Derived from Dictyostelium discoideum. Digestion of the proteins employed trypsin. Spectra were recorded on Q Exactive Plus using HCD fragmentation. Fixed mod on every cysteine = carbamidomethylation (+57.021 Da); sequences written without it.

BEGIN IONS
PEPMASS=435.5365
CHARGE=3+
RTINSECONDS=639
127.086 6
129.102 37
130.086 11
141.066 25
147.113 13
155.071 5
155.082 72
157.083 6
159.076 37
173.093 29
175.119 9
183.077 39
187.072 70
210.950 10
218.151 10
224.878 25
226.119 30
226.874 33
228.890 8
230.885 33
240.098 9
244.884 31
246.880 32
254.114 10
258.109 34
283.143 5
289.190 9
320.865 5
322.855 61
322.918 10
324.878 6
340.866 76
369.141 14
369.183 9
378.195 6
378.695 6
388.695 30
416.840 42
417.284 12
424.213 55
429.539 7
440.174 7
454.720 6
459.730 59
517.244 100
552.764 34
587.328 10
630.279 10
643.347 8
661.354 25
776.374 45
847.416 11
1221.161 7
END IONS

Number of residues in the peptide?
The peptide is 13 residues long.

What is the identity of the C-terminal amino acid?
That is lysine (K).

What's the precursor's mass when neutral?
A neutral mass of 1303.588 Da follows from (m/z − 1.00728) × 3.

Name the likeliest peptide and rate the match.
EAADAADEDKAAK
Certainty: firm

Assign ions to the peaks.
517.244 y10^2+
187.072 internal-AD
459.730 y9^2+
424.213 y8^2+
776.374 y7
183.077 b2-H2O
129.102 y1-H2O
159.076 internal-AD-CO
552.764 y11^2+
258.109 internal-AAD
388.695 y7^2+
173.093 a2
661.354 y6
369.141 b4-H2O
147.113 y1
417.284 y4
130.086 y1-NH3
847.416 y8
254.114 b3-H2O
218.151 y2
289.190 y3
643.347 y6-H2O
429.539 precursor-H2O^3+
440.174 b5-H2O